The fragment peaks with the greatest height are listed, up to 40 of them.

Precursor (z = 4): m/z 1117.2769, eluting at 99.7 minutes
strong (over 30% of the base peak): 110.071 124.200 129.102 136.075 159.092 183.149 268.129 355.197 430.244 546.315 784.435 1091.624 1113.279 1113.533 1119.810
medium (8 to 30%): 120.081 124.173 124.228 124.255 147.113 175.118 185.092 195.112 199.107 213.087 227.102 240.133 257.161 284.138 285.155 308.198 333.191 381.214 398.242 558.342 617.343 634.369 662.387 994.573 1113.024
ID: (+57.02)-QVLVHWGFYPDSYDTWVHSNDVDAEIEDPPIPEKPWK
Certainty: less likely
Fragment assignments: immonium H 110.071 | immonium F 120.081 | y1-H2O 129.102 | immonium Y 136.075 | y1 147.113 | immonium W 159.092 | internal-PD-CO 185.092 | internal-PP 195.112 | internal-PE-CO 199.107 | internal-PD 213.087 | internal-PE 227.102 | a2 257.161 | b2-NH3 268.129 | internal-PW 284.138 | b2 285.155 | internal-PPI 308.198 | y2 333.191 | internal-PEK 355.197 | b3-NH3 381.214 | b3 398.242 | y3 430.244 | y9²⁺ 546.315 | y4 558.342 | b5-NH3 617.343 | b5 634.369 | internal-PPIPEK 662.387 | y6 784.435 | y8 994.573 | y9 1091.624 | precursor-NH3⁴⁺ 1113.024 | precursor-NH3⁴⁺ isotope 1113.279 | precursor-NH3⁴⁺ 2nd isotope 1113.533

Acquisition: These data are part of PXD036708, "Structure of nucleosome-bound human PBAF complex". The sample analysed here came from Homo sapiens. The enzyme used for digestion was trypsin. Measured on Q Exactive (HCD).